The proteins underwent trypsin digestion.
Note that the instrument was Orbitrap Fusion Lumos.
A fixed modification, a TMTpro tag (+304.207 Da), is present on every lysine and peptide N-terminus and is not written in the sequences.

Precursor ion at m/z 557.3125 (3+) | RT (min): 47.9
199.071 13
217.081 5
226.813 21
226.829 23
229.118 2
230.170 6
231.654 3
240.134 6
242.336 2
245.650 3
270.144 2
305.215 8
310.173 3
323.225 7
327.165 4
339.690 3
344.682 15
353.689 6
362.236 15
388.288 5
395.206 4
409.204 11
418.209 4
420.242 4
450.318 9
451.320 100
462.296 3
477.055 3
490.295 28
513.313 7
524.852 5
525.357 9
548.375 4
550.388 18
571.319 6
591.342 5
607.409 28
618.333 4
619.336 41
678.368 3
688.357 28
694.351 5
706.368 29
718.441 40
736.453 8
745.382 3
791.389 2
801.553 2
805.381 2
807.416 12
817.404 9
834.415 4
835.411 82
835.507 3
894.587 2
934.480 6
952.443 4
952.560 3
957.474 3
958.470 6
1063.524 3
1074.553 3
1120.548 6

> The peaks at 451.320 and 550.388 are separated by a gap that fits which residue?
The step is 99.068; valine (V) has residue mass 99.068 and matches it.

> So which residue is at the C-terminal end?
It is lysine (K).

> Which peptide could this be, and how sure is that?
- GQESEVT(fo)GVK | 90%

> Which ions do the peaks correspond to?
y1 +K = 451.320 | y2 +V = 550.388 | y3 +G = 607.409 | y4 +T(fo) = 736.453 | b1 +G = 362.236 | b2 +Q = 490.295 | b3 +E = 619.336 | b4 +S = 706.368 | b5 +E = 835.411 | b6 +V = 934.480 | b7 +T(fo) = 1063.524 | b8 +G = 1120.548 | y4-H2O = 718.441 | b4-H2O = 688.357 | b5-H2O = 817.404 | a2 = 462.296 | a3 = 591.342 | a5 = 807.416 | int. ES-H2O = 199.071 | int. ES = 217.081 | int. EV = 229.118 | tag ion = 305.215